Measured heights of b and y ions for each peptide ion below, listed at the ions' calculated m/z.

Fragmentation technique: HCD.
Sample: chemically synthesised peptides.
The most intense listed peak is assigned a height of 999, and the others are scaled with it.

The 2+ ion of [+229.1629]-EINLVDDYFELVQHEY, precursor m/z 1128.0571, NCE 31
    311.1237 ... 30 (y2)
    359.2128 ... 310 (b1)
    448.1827 ... 999 (y3)
    472.2969 ... 210 (b2)
    576.2413 ... 230 (y4)
    586.3398 ... 230 (b3)
    675.3097 ... 140 (y5)
    699.4238 ... 300 (b4)
    788.3937 ... 90 (y6)
    798.4922 ... 330 (b5)
    913.5192 ... 270 (b6)
    917.4363 ... 40 (y7)
    972.9988 ... 70 (b14^2+)
    1028.5461 ... 470 (b7)
    1037.5201 ... 160 (b15^2+)
    1064.5048 ... 20 (y8)
    1191.6095 ... 220 (b8)
    1227.5681 ... 30 (y9)
    1338.6779 ... 80 (b9)
    1342.5950 ... 20 (y10)
    1467.7205 ... 110 (b10)
    1580.8046 ... 60 (b11)
    1679.8729 ... 30 (b12)
    1807.9315 ... 10 (b13)

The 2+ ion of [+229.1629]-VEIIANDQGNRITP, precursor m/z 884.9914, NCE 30
    329.2386 ... 375 (b1)
    458.2812 ... 500 (b2)
    571.3653 ... 375 (b3)
    684.4493 ... 375 (b4)
    720.3939 ... 375 (b11^2+)
    755.4865 ... 125 (b5)
    776.9359 ... 250 (b12^2+)
    785.4265 ... 874 (y7)
    827.4597 ... 999 (b13^2+)
    984.5563 ... 624 (b7)
    1085.5334 ... 250 (y10)
    1198.6174 ... 125 (y11)
    1311.7015 ... 125 (y12)
    1440.7441 ... 125 (y13)

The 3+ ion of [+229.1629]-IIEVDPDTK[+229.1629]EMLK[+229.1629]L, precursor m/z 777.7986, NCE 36
    343.2543 ... 240 (b1)
    456.3383 ... 120 (b2)
    489.3598 ... 60 (y2)
    585.3809 ... 160 (b3)
    602.4438 ... 40 (y3)
    610.3961 ... 30 (y6^2+)
    660.9199 ... 460 (y7^2+)
    684.4493 ... 70 (b4)
    718.4333 ... 20 (y8^2+)
    733.4844 ... 60 (y4)
    735.4344 ... 20 (b9^2+)
    766.9598 ... 999 (y9^2+)
    799.4763 ... 569 (b5)
    799.9557 ... 50 (b10^2+)
    824.4732 ... 40 (y10^2+)
    862.5269 ... 50 (y5)
    865.4760 ... 20 (b11^2+)
    874.0074 ... 40 (y11^2+)
    922.0180 ... 10 (b12^2+)
    938.5287 ... 50 (y12^2+)
    995.0707 ... 80 (y13^2+)
    1011.5560 ... 90 (b7)

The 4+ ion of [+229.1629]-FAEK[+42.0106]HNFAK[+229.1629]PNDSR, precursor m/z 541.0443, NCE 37
    175.1190 ... 120 (y1)
    262.1510 ... 999 (y2)
    294.6404 ... 10 (y5^2+)
    374.2156 ... 10 (b4^2+)
    377.2386 ... 80 (b1)
    442.7450 ... 130 (b5^2+)
    448.2757 ... 130 (b2)
    472.2511 ... 80 (y10^3+)
    473.2694 ... 60 (y6^2+)
    499.7665 ... 290 (b6^2+)
    508.7880 ... 200 (y7^2+)
    525.3012 ... 100 (b9^3+)
    528.9530 ... 40 (y11^3+)
    573.3007 ... 90 (b7^2+)
    577.3184 ... 400 (b3)
    582.3221 ... 350 (y8^2+)
    588.2736 ... 190 (y5)
    595.6462 ... 20 (y13^3+)
    608.8193 ... 30 (b8^2+)
    634.0088 ... 80 (b12^3+)
    639.3436 ... 549 (y9^2+)
    663.0195 ... 20 (b13^3+)
    707.8730 ... 110 (y10^2+)
    747.4238 ... 380 (b4)
    787.4482 ... 20 (b9^2+)
    892.9657 ... 20 (y13^2+)

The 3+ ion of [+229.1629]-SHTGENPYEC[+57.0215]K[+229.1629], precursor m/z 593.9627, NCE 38
    227.6342 ... 50 (b2^2+)
    268.6568 ... 30 (y2^2+)
    278.1581 ... 90 (b3^2+)
    306.6688 ... 120 (b4^2+)
    317.2022 ... 80 (b1)
    371.1901 ... 290 (b5^2+)
    376.2757 ... 300 (y1)
    414.7098 ... 70 (y4^2+)
    428.2115 ... 999 (b6^2+)
    454.2611 ... 250 (b2)
    463.2362 ... 230 (y5^2+)
    476.7379 ... 310 (b7^2+)
    536.3064 ... 659 (y2)
    555.3088 ... 110 (b3)
    558.2696 ... 10 (b8^2+)
    612.3303 ... 90 (b4)
    665.3490 ... 829 (y3)
    741.3729 ... 180 (b5)
    828.4123 ... 310 (y4)
    855.4158 ... 390 (b6)
    925.4651 ... 220 (y5)
    1039.5081 ... 10 (y6)

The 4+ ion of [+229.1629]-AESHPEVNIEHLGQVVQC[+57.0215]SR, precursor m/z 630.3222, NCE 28
    175.1190 ... 20 (y1)
    262.1510 ... 20 (y2)
    325.1580 ... 20 (y5^2+)
    327.6741 ... 190 (b4^2+)
    422.1816 ... 90 (y3)
    430.2499 ... 160 (b2)
    438.7214 ... 20 (y7^2+)
    440.7217 ... 160 (b6^2+)
    490.2560 ... 90 (b7^2+)
    491.5826 ... 789 (b11^3+)
    517.2819 ... 140 (b3)
    523.7742 ... 90 (y9^2+)
    529.2772 ... 310 (b12^3+)
    547.2774 ... 170 (b8^2+)
    548.2844 ... 260 (b13^3+)
    550.2402 ... 230 (y4)
    590.9706 ... 440 (b14^3+)
    592.3036 ... 140 (y10^2+)
    603.8195 ... 140 (b9^2+)
    622.3160 ... 999 (y16^3+)
    623.9934 ... 370 (b15^3+)
    649.3086 ... 430 (y5)
    654.3409 ... 759 (b4)
    656.8250 ... 30 (y11^2+)
    657.0162 ... 70 (b16^3+)
    668.3408 ... 679 (b10^2+)
    697.0129 ... 110 (y18^3+)
    699.7024 ... 30 (b17^3+)
    713.3670 ... 20 (y12^2+)
    736.8702 ... 240 (b11^2+)
    748.3770 ... 230 (y6)
    770.3884 ... 120 (y13^2+)
    793.4122 ... 20 (b12^2+)
    819.9227 ... 190 (y14^2+)
    821.9230 ... 20 (b13^2+)
    876.4356 ... 120 (y7)
    884.4440 ... 80 (y15^2+)
    885.9523 ... 30 (b14^2+)
    932.9703 ... 230 (y16^2+)
    933.4571 ... 789 (y8)
    935.4865 ... 80 (b15^2+)
    1046.5411 ... 130 (y9)
    1183.6001 ... 20 (y10)
    1312.6427 ... 20 (y11)
    1335.6742 ... 20 (b10)

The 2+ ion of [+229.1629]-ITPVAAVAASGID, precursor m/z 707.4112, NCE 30
    247.1288 ... 136 (y2)
    304.1503 ... 23 (y3)
    343.2543 ... 68 (b1)
    391.1823 ... 91 (y4)
    444.3019 ... 68 (b2)
    462.2195 ... 23 (y5)
    640.4232 ... 114 (b4)
    711.4603 ... 250 (b5)
    782.4974 ... 999 (b6)
    881.5658 ... 318 (b7)
    952.6029 ... 227 (b8)
    1023.6400 ... 182 (b9)
    1110.6720 ... 68 (b10)
    1167.6935 ... 91 (b11)

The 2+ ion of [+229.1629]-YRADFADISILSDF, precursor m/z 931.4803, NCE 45
    166.0863 ... 120 (y1)
    281.1132 ... 50 (y2)
    393.2336 ... 50 (b1)
    534.7692 ... 999 (b7^2+)
    549.3347 ... 40 (b2)
    591.3113 ... 50 (b8^2+)
    620.3718 ... 20 (b3)
    634.8273 ... 50 (b9^2+)
    735.3987 ... 180 (b4)
    882.4671 ... 30 (b5)
    953.5042 ... 40 (b6)
    1068.5311 ... 340 (b7)
    1181.6152 ... 20 (b8)
    1268.6472 ... 20 (b9)

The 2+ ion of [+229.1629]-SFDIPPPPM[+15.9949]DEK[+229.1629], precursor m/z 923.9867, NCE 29
    317.2022 ... 50 (b1)
    376.2757 ... 60 (y1)
    464.2707 ... 40 (b2)
    481.2467 ... 40 (y6^2+)
    505.3183 ... 150 (y2)
    529.7731 ... 40 (y7^2+)
    578.2995 ... 230 (y8^2+)
    579.2976 ... 999 (b3)
    620.3453 ... 20 (y3)
    692.3817 ... 669 (b4)
    789.4344 ... 160 (b5)
    864.4334 ... 30 (y5)
    886.4872 ... 30 (b6)
    961.4862 ... 120 (y6)
    1058.5389 ... 150 (y7)
    1155.5917 ... 420 (y8)
    1268.6758 ... 60 (y9)
    1342.6550 ... 20 (b10)